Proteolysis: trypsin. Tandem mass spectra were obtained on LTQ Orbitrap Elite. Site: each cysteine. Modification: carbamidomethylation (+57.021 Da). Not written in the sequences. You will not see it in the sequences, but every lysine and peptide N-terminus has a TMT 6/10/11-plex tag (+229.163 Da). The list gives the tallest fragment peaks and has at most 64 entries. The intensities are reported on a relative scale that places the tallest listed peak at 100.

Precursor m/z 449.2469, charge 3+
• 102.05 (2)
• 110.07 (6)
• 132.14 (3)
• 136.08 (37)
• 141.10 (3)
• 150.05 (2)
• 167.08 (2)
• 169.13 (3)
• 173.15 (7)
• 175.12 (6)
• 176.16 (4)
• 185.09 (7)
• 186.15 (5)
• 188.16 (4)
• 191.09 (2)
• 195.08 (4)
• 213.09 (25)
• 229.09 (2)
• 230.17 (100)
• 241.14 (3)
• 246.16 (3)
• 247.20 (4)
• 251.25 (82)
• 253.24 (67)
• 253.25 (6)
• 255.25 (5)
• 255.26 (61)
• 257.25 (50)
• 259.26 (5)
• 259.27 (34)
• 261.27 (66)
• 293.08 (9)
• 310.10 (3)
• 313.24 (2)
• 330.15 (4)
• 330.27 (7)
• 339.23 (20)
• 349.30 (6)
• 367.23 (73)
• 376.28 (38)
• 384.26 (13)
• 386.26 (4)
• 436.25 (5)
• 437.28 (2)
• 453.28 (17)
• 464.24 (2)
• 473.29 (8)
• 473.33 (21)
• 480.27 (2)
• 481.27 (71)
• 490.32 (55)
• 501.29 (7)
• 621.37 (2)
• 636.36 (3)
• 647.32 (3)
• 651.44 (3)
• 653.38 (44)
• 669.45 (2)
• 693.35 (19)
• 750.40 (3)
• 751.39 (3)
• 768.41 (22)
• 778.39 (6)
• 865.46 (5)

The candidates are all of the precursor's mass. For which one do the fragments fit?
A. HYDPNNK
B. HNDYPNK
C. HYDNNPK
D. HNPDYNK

It's D: HNPDYNK.

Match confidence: 99%
Ion assignments:
Imm-H 110.07
Imm-Y 136.08
tag ion 230.17
b2++ 241.14
a1+ 339.23
b1+ 367.23
y1+ 376.28
a2+ 453.28
b2-NH3+ 464.24
y2-NH3+ 473.29
b2+ 481.27
y2+ 490.32
y3-NH3+ 636.36
y3+ 653.38
b4+ 693.35
y4-H2O+ 750.40
y4-NH3+ 751.39
y4+ 768.41
y5+ 865.46